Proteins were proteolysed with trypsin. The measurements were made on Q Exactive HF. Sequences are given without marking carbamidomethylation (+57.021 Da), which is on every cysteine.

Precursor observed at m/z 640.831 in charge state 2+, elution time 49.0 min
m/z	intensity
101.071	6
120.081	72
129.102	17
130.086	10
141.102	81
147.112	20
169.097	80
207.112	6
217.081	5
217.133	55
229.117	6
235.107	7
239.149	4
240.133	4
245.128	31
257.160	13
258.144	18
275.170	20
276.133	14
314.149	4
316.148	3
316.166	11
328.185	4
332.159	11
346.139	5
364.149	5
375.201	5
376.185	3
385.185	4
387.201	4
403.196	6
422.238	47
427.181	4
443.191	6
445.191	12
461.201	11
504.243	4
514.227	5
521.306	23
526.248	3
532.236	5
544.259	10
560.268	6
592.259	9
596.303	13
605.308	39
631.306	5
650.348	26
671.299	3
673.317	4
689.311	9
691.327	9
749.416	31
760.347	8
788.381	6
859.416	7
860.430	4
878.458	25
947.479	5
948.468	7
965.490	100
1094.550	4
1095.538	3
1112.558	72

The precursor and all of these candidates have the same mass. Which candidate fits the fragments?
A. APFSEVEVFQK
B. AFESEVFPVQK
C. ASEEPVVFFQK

APFSEVEVFQK, choice A. Matched b and y ions stand at 17 for A, 3 for B and 5 for C.

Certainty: 99%
Interpreted peaks: 101.071 [Q immonium] | 120.081 [F immonium] | 129.102 [y1-H2O+] | 130.086 [y1-NH3+] | 141.102 [a2+] | 147.112 [y1+] | 169.097 [b2+] | 207.112 [int. FS-CO] | 217.081 [int. SE] | 217.133 [int. PF-CO] | 229.117 [int. EV] | 235.107 [int. FS] | 245.128 [int. PF] | 257.160 [y2-H2O+] | 258.144 [y2-NH3+] | 275.170 [y2+] | 276.133 [int. FQ] | 314.149 [int. PFS-H2O] | 316.148 [int. SEV] | 316.166 [b3+] | 328.185 [int. VEV] | 332.159 [int. PFS] | 346.139 [int. FSE-H2O] | 364.149 [int. FSE] | 375.201 [a4+] | 376.185 [int. EVF] | 385.185 [b4-H2O+] | 403.196 [b4+] | 422.238 [y3+] | 445.191 [int. SEVE] | 461.201 [int. PFSE] | 504.243 [a5+] | 514.227 [b5-H2O+] | 521.306 [y4+] | 532.236 [b5+] | 560.268 [int. PFSEV] | 596.303 [y10-H2O++] | 605.308 [y10++] | 631.306 [b6+] | 650.348 [y5+] | 689.311 [int. PFSEVE] | 749.416 [y6+] | 760.347 [b7+] | 859.416 [b8+] | 878.458 [y7+] | 947.479 [y8-H2O+] | 948.468 [y8-NH3+] | 965.490 [y8+] | 1094.550 [y9-H2O+] | 1095.538 [y9-NH3+] | 1112.558 [y9+]